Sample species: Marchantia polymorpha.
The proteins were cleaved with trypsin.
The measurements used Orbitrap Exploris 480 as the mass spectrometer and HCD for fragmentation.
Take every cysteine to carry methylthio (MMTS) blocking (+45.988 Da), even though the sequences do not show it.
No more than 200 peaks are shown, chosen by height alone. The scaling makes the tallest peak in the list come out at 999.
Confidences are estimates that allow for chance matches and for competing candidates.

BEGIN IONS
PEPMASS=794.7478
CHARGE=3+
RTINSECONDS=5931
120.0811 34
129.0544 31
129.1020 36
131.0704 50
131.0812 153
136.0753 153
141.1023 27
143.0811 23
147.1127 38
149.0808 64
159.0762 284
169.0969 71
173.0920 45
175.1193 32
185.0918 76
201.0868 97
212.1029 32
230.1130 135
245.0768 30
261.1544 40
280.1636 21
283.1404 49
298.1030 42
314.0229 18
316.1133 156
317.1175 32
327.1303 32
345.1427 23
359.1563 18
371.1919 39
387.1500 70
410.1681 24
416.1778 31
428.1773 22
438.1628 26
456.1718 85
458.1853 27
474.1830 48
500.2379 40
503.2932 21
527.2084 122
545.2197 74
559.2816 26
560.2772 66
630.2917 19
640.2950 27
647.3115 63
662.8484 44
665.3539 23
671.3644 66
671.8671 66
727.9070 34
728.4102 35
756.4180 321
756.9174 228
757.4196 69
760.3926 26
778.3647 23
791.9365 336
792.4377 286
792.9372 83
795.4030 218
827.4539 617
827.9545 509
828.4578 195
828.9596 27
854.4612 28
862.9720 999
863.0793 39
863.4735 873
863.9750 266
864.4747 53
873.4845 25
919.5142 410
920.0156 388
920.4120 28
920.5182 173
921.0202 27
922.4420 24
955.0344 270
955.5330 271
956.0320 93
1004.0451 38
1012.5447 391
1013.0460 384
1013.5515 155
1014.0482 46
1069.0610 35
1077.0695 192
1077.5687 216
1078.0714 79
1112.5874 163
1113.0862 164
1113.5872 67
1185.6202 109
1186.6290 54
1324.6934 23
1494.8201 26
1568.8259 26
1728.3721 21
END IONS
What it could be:
1. SAAEDALAAAGIRPSQILSPSGSGR	secure
Modified residues: none
Molecular formula: C99H168N32O36
Monoisotopic mass: 2381.2299 Da
Protein match: non-specific serine/threonine protein kinase (AXG93_2587s1380, A0A176WSA1)
Order not shown by the fragments: S1-A2, P14-Q16, P20-G24
Assigned peaks:
a(2)+: 131.0812
int AA: 143.0811
b(2)+: 159.0762
int AE-CO: 173.0920
y(1)+: 175.1193
int PS: 185.0918
int AE: 201.0868
b(3)-H2O+: 212.1029
b(3)+: 230.1130
int ED: 245.0768
int AED-H2O: 298.1030
int AED: 316.1133
int AED M+1: 317.1175
b(4)+: 359.1563
int DALA: 371.1919
int AAED: 387.1500
b(5)-H2O+: 456.1718
b(5)+: 474.1830
b(6)-H2O+: 527.2084
b(6)+: 545.2197
y(6)+: 560.2772
b(7)-H2O+: 640.2950
y(7)+: 647.3115
y(13)-NH3++: 662.8484
y(13)++: 671.3644
y(13)++ M+1: 671.8671
y(14)++: 727.9070
y(14)++ M+1: 728.4102
y(15)++: 756.4180
y(15)++ M+1: 756.9174
y(15)++ M+2: 757.4196
y(8)+: 760.3926
y(16)++: 791.9365
y(16)++ M+1: 792.4377
y(16)++ M+2: 792.9372
y(17)++: 827.4539
y(17)++ M+1: 827.9545
y(17)++ M+2: 828.4578
y(17)++ M+3: 828.9596
y(18)-NH3++: 854.4612
y(18)++: 862.9720
y(18)++ M+1: 863.4735
y(18)++ M+2: 863.9750
y(18)++ M+3: 864.4747
y(9)+: 873.4845
y(19)++: 919.5142
y(19)++ M+1: 920.0156
y(19)++ M+2: 920.5182
y(19)++ M+3: 921.0202
y(20)++: 955.0344
y(20)++ M+1: 955.5330
y(20)++ M+2: 956.0320
y(21)++: 1012.5447
y(21)++ M+1: 1013.0460
y(21)++ M+2: 1013.5515
y(21)++ M+3: 1014.0482
y(22)++: 1077.0695
y(22)++ M+1: 1077.5687
y(22)++ M+2: 1078.0714
y(23)++: 1112.5874
y(23)++ M+1: 1113.0862
y(23)++ M+2: 1113.5872
y(12)+: 1185.6202
y(12)+ M+1: 1186.6290
y(13)-NH3+: 1324.6934